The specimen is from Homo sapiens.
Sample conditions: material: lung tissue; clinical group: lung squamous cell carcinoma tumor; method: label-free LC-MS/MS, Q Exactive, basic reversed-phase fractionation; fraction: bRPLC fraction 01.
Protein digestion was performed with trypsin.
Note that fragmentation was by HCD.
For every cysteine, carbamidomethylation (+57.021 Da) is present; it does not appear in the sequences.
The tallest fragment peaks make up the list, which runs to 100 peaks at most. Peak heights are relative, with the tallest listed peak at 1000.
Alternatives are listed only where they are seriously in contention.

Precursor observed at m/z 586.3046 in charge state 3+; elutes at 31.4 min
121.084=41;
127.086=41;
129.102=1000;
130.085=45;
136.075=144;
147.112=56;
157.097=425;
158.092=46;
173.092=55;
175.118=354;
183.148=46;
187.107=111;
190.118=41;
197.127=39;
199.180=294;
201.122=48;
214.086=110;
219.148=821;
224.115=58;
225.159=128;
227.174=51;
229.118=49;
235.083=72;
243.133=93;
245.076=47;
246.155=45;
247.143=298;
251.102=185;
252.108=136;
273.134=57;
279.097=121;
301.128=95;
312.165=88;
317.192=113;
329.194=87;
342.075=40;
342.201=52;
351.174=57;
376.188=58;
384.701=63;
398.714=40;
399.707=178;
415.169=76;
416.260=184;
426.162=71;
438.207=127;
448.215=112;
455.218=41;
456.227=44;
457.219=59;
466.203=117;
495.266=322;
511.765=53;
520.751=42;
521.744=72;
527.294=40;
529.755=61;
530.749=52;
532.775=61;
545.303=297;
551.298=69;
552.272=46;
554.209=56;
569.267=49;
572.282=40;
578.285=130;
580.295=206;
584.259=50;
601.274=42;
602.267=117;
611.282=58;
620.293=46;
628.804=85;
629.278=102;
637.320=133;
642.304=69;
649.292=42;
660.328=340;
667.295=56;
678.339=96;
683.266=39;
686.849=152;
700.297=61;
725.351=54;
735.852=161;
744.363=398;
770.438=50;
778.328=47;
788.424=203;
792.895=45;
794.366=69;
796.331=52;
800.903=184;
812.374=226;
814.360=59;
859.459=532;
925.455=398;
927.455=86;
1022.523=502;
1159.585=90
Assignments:
175.12: y1 +R
246.16: y2 +A
317.19: y3 +A
416.26: y4 +V
545.30: y5 +E
660.33: y6 +D
788.42: y7 +K
859.46: y8 +A
1022.52: y9 +Y
511.77: y9^2
1159.59: y10 +H
580.30: y10^2
637.32: y11^2 +N
686.85: y12^2 +V
744.36: y13^2 +D
800.90: y14^2 +I
157.10: b1 +[+43.0058]-L
158.09: y1-17
527.29: y5-18
628.80: y11-17^2
678.34: y12-17^2
735.85: y13-17^2
129.10: a1
201.12: internal ID-28
224.12: internal NH-28
229.12: internal ID
245.08: internal DE
252.11: internal NH
273.13: internal HY-28
301.13: internal HY
351.17: internal VNH
415.17: internal NHY
466.20: internal DVNH
136.08: Y immonium
Match: [+43.0058]-LIDVNHYAKDEVAAR
Posterior probability: 99%
Modifications: carbamylation on the N-terminus
Calculated monoisotopic mass: 1755.8904 Da
Mass error: +0.9 ppm
Share of listed intensity explained: 50%
Cleavages seen: 14 of 14
Protein's organism: Homo sapiens
Stretches of unproven order: none